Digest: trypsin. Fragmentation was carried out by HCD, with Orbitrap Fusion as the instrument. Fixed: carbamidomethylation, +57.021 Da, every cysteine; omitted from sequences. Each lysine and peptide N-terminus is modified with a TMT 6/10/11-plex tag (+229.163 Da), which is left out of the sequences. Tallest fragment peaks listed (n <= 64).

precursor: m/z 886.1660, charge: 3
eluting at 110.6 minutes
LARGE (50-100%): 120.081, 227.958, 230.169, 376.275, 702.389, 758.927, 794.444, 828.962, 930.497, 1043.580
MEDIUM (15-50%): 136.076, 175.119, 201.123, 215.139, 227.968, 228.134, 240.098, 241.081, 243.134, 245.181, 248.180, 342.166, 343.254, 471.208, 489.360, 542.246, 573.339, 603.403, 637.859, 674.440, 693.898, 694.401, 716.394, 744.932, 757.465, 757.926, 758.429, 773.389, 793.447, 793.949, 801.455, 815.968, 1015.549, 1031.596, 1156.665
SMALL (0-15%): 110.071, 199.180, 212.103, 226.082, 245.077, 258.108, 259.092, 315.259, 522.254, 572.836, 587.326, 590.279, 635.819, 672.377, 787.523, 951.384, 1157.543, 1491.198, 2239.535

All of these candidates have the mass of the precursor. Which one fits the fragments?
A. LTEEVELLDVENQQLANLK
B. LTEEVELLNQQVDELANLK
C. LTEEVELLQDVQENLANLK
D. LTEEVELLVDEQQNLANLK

LTEEVELLNQQVDELANLK, candidate B.

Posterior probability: 0.99
Peak identities: 230.169: intact tag | 245.181: y_2 2+ | 315.259: a_1 | 343.254: b_1 | 376.275: y_1 | 489.360: y_2 | 573.339: b_3 | 603.403: y_3 | 674.440: y_4 | 693.898: y_10 2+ | 694.401: y_10 2+ isotope | 702.389: b_4 | 787.523: y_5 | 801.455: b_5 | 930.497: b_6 | 1031.596: y_7 | 1043.580: b_7 | 1156.665: b_8